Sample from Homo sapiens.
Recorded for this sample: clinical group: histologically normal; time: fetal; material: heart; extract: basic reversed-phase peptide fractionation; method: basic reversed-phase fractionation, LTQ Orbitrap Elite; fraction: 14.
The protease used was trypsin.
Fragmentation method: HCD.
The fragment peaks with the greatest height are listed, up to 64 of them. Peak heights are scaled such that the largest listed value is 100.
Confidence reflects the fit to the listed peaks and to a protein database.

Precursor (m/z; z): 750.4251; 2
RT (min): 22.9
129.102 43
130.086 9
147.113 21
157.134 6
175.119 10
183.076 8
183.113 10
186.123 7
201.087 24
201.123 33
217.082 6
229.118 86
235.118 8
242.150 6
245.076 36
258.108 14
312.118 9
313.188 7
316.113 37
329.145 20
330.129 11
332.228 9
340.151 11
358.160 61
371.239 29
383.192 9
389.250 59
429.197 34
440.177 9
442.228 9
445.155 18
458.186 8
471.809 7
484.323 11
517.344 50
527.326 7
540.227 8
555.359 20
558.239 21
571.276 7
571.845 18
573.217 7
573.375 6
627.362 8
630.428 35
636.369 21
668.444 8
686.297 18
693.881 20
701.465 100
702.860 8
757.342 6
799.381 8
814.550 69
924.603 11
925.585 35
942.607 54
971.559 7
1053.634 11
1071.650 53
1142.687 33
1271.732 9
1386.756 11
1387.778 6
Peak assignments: y1 at 147.113, y3 at 332.228, y4 at 389.250, y5 at 517.344, y6 at 630.428, y7 at 701.465, y8 at 814.550, y9 at 942.607, y9^2 at 471.809, y10 at 1071.650, y11 at 1142.687, y11^2 at 571.845, y12 at 1271.732, y12^2 at 636.369, y13 at 1386.756, y13^2 at 693.881, b2 at 229.118, b3 at 358.160, b4 at 429.197, b5 at 558.239, b6 at 686.297, b7 at 799.381, y1-H2O at 129.102, y1-NH3 at 130.086, y4-H2O at 371.239, y9-NH3 at 925.585, y10-H2O at 1053.634, y10-H2O^2 at 527.326, y12-H2O^2 at 627.362, b3-H2O at 340.151, b5-H2O at 540.227, a2 at 201.123, int(EA-H2O) at 183.076, int(KG) at 186.123, int(EA) at 201.087, int(DE-CO) at 217.082, int(QI) at 242.150, int(DE) at 245.076, int(EQ) at 258.108, int(EAE-H2O) at 312.118, int(QIA) at 313.188, int(DEA) at 316.113, int(AEQ) at 329.145, int(EAE) at 330.129, int(AEQI) at 442.228, int(DEAE) at 445.155, int(EAEQ) at 458.186
Assignment: LDEAEQIALKGGKK
Conf.: low
Close rivals: LDEAEQLALKGGKK - low